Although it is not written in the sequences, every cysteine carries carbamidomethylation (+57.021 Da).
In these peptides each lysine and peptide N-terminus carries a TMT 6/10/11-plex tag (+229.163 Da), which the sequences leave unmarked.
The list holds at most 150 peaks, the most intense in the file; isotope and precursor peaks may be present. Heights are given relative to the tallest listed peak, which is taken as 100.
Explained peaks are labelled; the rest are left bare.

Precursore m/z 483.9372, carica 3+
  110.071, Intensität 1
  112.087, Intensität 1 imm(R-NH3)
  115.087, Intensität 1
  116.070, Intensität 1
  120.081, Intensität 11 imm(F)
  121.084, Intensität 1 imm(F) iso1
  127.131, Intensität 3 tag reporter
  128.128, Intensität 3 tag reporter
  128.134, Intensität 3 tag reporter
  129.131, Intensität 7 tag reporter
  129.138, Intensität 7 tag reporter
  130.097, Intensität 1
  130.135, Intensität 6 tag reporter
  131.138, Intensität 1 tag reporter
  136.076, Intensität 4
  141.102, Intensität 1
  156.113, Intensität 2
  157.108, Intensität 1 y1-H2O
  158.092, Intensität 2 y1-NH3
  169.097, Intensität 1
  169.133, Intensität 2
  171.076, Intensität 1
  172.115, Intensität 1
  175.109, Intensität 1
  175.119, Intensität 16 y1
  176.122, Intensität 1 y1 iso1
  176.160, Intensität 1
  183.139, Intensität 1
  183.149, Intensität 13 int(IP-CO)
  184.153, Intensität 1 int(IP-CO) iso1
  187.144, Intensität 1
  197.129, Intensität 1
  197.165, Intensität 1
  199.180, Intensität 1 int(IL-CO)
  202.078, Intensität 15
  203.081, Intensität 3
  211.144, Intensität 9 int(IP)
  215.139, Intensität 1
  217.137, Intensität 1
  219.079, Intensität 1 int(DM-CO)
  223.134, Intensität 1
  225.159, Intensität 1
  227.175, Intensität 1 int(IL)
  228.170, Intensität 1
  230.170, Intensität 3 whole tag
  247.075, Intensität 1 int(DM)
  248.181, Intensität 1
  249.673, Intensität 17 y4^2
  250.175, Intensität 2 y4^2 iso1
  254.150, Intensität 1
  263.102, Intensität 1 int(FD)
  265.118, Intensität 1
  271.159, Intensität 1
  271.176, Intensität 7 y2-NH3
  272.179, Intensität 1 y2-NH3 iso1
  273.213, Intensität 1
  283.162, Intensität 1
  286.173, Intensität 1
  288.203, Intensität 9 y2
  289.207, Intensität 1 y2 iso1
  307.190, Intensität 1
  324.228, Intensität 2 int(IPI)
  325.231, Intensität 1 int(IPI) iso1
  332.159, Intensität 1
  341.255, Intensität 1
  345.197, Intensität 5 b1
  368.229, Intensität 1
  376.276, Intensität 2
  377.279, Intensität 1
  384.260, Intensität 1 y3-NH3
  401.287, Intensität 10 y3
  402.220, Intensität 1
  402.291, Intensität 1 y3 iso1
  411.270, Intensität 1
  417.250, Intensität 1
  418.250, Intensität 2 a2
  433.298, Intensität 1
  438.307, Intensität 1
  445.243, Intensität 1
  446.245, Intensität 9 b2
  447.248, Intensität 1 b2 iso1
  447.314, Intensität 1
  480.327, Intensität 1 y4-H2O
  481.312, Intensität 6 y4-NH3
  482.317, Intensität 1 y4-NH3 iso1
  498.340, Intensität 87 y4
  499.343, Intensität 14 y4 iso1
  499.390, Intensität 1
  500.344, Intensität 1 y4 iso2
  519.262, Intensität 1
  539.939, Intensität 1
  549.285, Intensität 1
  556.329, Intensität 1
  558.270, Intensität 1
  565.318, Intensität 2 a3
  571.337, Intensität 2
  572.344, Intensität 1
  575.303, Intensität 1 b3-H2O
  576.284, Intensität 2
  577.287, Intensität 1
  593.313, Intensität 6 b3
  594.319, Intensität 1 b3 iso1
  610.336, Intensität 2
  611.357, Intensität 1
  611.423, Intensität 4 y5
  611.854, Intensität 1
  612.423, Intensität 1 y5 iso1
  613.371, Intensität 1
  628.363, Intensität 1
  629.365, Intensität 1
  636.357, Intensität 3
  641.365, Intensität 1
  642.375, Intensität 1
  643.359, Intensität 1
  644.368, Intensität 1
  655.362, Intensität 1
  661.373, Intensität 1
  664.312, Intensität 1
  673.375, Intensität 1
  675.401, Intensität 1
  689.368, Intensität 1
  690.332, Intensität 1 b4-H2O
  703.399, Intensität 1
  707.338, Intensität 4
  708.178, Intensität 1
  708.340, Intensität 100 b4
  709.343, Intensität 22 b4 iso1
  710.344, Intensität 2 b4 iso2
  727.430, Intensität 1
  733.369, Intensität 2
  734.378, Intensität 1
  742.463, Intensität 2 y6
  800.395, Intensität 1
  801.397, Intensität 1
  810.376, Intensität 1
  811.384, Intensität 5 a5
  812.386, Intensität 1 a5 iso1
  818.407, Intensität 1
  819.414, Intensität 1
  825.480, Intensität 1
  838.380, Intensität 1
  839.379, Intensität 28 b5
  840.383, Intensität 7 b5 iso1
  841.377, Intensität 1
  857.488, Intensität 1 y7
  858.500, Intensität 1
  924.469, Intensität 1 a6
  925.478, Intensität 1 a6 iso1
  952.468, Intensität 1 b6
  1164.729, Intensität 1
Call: DTFDMIPILR (confident)
Mods: only the fixed ones | Theoretical neutral mass: 1448.7900 Da | Precursor mass error: -0.2 ppm | Explained intensity: 83% | Cleavages seen: 9 of 9 | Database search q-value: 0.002

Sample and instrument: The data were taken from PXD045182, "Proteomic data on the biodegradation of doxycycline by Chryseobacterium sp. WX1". This sample is of Chryseobacterium sp. P567 origin. Peptides were produced with trypsin as the protease. The instrument in this experiment was Orbitrap Exploris 480; ions were fragmented by HCD.